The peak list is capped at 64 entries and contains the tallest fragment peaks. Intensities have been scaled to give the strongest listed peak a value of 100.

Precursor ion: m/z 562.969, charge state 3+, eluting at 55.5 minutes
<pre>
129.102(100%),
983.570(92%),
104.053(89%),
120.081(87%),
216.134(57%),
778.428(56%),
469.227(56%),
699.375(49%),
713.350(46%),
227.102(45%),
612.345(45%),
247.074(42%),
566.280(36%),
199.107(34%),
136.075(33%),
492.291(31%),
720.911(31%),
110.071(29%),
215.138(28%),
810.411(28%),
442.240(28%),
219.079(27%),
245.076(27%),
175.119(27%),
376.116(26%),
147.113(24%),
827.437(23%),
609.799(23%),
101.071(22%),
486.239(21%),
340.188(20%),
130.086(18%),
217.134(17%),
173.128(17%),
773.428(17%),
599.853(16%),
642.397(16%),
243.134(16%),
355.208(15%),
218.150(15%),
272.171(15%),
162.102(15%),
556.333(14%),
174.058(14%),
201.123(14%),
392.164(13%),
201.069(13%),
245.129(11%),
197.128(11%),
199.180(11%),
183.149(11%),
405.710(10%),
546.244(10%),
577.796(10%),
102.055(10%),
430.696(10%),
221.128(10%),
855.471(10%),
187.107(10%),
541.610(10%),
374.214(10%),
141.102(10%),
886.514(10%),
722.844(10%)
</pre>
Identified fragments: 102.055 = imm(E) | 104.053 = imm(M) | 129.102 = y1-H2O | 130.086 = y1-NH3 | 147.113 = y1 | 187.107 = y3 2+ | 219.079 = a2 | 247.074 = b2 | 376.116 = b3 | 492.291 = y8 2+ | 556.333 = y9 2+ | 599.853 = y10 2+ | 642.397 = y5 | 720.911 = y12 2+ | 773.428 = y6 | 778.428 = y13 2+ | 886.514 = y7 | 983.570 = y8
Candidate peptides:
* MDEISKPLMIRPEK, probability 99%
Elemental formula: C73H127N19O22S2; Monoisotopic mass: 1685.8844 Da; Matched intensity: 37%; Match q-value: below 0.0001; Observed mass: 1685.885 Da
Likely interfering peptide: PELEPFM[Oxidation]QSGISHAK (3+, m/z 562.94): 218.150 = y2 | 227.102 = b2 | 340.188 = b3 | 355.208 = y3 | 442.240 = y4 | 469.227 = b4 | 566.280 = b5 | 612.345 = y6 | 699.375 = y7 | 713.350 = b6 | 827.437 = y8

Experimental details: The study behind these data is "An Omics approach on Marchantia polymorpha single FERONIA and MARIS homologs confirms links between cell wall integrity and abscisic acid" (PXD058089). Source species: Marchantia polymorpha. The sample: run type: fraction series; material: thallus with rhizoids; pooled conditions: Tak-1, Tak-2, Mpfer-1, Mpmri-1; extract: strong cation exchange fractionation; fraction: SCX fraction 8. Protein cleavage by trypsin. Mass spectrometer Q Exactive Plus, fragmentation HCD.